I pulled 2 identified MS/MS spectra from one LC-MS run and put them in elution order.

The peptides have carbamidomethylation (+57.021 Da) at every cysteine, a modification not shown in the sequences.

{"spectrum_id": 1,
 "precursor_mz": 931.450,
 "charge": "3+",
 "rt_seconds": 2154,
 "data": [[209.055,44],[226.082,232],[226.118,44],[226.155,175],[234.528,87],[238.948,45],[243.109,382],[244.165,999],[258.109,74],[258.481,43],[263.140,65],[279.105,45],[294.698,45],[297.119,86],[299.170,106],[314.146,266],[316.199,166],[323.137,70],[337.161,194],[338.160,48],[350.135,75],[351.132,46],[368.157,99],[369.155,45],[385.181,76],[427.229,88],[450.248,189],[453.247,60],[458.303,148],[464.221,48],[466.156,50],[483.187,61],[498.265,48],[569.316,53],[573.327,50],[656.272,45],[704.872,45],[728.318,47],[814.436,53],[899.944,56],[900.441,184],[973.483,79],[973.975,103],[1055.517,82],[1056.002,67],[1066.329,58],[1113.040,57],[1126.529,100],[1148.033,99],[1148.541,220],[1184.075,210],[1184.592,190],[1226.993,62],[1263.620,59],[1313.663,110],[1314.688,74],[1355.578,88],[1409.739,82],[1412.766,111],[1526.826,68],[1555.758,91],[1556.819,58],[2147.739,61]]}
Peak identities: 226.155 (y2-H2O), 244.165 (y2), 258.109 (AAD internal), 299.170 (b3), 314.146 (ANQ internal), 350.135 (ADY internal), 385.181 (ANQA internal), 427.229 (b4), 458.303 (y4), 483.187 (DYFG internal), 498.265 (b5), 573.327 (y5), 704.872 (y11++), 899.944 (y15++), 973.483 (y16++), 1148.033 (y19++), 1148.541 (y19++ iso1), 1263.620 (y10-NH3)
Proposed peptides:
* LANQAADYFGDAFKQCQYKDTLPK 90%
Share of listed intensity explained: 39%; Residues the ladder does not order: L1-N3, A6-Y8, G10-F13, K14-K19, T21-L22, P23-K24

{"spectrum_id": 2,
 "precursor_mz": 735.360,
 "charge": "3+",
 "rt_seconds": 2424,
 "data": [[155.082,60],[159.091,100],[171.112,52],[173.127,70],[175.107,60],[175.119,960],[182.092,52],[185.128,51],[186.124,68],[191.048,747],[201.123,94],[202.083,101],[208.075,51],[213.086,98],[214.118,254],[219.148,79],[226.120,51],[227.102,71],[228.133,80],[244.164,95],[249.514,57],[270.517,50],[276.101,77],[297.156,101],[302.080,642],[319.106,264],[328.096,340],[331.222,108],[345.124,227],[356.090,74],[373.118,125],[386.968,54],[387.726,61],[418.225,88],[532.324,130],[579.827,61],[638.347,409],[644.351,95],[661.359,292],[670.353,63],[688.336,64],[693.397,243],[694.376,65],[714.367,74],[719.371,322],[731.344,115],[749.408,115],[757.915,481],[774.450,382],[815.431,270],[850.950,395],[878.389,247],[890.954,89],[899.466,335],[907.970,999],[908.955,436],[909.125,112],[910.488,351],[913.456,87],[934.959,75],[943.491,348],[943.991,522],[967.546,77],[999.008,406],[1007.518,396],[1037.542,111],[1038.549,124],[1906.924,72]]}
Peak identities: 175.119 (y1), 191.048 (b1), 228.133 (QV internal), 302.080 (b2-NH3), 319.106 (b2), 373.118 (b3-NH3), 387.726 (y6++), 532.324 (y4), 579.827 (y9++), 644.351 (y10++), 661.359 (y5), 749.408 (y12-NH3++), 757.915 (y12++), 774.450 (y6), 815.431 (y13++), 850.950 (y14++), 878.389 (b15-H2O++), 899.466 (y15-NH3++), 907.970 (y15++), 943.491 (y16++), 943.991 (y16++ iso1), 999.008 (y17-NH3++), 1007.518 (y17++)
Proposed peptides:
* [Carbamyl]-M[Oxidation]QANADQVERDILETQKR 99%
Share of listed intensity explained: 60%; Residues the ladder does not order: Q7-V8, R10-I12, T15-K17

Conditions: Sample: Homo sapiens. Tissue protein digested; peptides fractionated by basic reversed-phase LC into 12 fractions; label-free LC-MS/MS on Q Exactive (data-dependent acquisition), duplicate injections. Sample conditions: material: lung tissue; clinical group: adjacent non-tumor lung; method: label-free LC-MS/MS, Q Exactive, basic reversed-phase fractionation; fraction: bRPLC fraction 08. Proteolytic enzyme: trypsin. Fragmented using HCD.